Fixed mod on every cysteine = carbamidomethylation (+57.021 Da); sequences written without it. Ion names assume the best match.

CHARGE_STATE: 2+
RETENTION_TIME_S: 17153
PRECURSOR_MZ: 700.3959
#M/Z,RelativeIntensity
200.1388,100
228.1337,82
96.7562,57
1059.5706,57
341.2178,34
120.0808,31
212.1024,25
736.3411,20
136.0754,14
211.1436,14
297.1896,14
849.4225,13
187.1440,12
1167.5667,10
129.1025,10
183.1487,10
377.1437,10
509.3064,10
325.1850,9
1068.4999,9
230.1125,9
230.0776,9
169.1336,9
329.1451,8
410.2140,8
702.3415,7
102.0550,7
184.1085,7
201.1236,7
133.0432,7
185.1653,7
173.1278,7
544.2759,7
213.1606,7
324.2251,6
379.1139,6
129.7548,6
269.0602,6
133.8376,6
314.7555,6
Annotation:
y9: 1059.5706
b2: 228.1337
b3: 341.2178
y1-H2O: 129.1025
a2: 200.1388
internal-LP-CO: 183.1487
internal-LP: 211.1436
internal-ILP: 324.2251
immonium E: 102.0550
immonium F: 120.0808
Interpretation: NILPILPSEEFK (90%)
Elemental formula: C66H106N14O19
Precursor mass error: +1.0 ppm
Measured neutral mass: 1398.777 Da
Stretches of unproven order: N1-I2, P4-K12

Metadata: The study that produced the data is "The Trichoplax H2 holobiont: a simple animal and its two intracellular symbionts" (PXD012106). Material from Trichoplax sp. H2 was analysed. Conditions of this sample: material: whole animals. The digesting enzyme was trypsin. MS/MS on Q Exactive, fragmentation by HCD.